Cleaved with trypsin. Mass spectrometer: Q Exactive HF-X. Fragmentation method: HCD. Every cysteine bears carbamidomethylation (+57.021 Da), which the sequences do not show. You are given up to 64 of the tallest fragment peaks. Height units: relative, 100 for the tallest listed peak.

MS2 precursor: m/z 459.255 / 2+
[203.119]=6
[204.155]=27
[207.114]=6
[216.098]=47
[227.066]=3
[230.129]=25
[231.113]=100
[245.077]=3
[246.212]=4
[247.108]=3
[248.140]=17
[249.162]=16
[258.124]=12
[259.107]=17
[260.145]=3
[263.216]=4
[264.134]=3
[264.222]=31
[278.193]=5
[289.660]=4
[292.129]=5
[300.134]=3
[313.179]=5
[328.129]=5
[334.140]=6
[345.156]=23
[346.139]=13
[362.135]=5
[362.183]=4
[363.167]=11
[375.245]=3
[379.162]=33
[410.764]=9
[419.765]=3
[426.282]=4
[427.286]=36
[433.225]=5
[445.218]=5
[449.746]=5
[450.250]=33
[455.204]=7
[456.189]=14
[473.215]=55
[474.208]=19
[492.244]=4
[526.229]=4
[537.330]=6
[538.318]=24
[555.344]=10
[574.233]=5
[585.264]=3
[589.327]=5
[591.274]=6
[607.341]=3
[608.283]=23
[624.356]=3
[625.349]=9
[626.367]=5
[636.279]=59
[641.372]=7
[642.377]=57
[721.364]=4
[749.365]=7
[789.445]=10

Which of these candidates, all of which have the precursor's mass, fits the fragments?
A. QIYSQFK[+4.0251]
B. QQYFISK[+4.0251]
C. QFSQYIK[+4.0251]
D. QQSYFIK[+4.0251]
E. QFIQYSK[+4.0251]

C, namely QFSQYIK[+4.0251]. Tally of matched b and y ions: 2 for A, 1 for B, 6 for C, 2 for D and 2 for E.

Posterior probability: 99%
Fragment matches: b5-18 (636.279), y5 (642.377), b4-18 (473.215), internal SQ (216.098), y3 (427.286), precursor-18^2 (450.250), internal SQY (379.162), y2 (264.222), y4-17 (538.318), b3-18 (345.156), b2-17 (259.107), a2 (248.140), b3-17 (346.139), b2-18 (258.124), b3 (363.167), y6 (789.445), y4 (555.344), y5-17 (625.349), b6-18 (749.365), internal QY (292.129), y5-17^2 (313.179), y2-18 (246.212), internal SQYI (492.244), internal FSQY (526.229), internal QY-28 (264.134)